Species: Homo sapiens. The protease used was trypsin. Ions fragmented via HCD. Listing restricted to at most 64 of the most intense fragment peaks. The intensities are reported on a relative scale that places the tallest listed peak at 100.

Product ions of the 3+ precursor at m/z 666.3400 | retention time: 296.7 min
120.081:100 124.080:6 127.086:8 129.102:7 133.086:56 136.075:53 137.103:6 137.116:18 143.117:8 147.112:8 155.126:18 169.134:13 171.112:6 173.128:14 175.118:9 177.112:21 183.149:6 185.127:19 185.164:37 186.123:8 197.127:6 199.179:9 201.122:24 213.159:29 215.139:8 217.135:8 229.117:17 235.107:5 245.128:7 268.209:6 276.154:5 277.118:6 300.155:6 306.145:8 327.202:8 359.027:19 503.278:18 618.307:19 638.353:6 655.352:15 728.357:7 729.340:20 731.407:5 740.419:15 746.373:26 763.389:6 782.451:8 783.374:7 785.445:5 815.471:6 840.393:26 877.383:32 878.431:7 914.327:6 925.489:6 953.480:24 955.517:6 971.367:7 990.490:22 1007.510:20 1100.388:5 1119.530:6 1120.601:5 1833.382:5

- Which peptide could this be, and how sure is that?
  VLNVSFAFELMQDGGLEK [firm, 99%]

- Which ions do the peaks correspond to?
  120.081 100 F immonium
124.080 6 none
127.086 8 none
129.102 7 y1-H2O+
133.086 56 none
136.075 53 none
137.103 6 none
137.116 18 none
143.117 8 none
147.112 8 y1+
155.126 18 none
169.134 13 none
171.112 6 none
173.128 14 none
175.118 9 none
177.112 21 none
183.149 6 none
185.127 19 none
185.164 37 a2+
186.123 8 none
197.127 6 none
199.179 9 none
201.122 24 none
213.159 29 b2+
215.139 8 none
217.135 8 none
229.117 17 none
235.107 5 none
245.128 7 none
268.209 6 none
276.154 5 y2+
277.118 6 none
300.155 6 internal GLE
306.145 8 internal SFA
327.202 8 b3+
359.027 19 none
503.278 18 y5+
618.307 19 y6+
638.353 6 none
655.352 15 none
728.357 7 y7-H2O+
729.340 20 y7-NH3+
731.407 5 b7+
740.419 15 none
746.373 26 y7+
763.389 6 none
782.451 8 none
783.374 7 none
785.445 5 none
815.471 6 none
840.393 26 none
877.383 32 none
878.431 7 none
914.327 6 none
925.489 6 none
953.480 24 none
955.517 6 none
971.367 7 none
990.490 22 y9+
1007.510 20 b9+
1100.388 5 none
1119.530 6 y10+
1120.601 5 b10+
1833.382 5 none

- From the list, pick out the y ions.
  y1, y2, y5, y6, y7, y9 and y10.

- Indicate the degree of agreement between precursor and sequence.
  The m/z calculates to 666.3398, so the error is +0.3 ppm.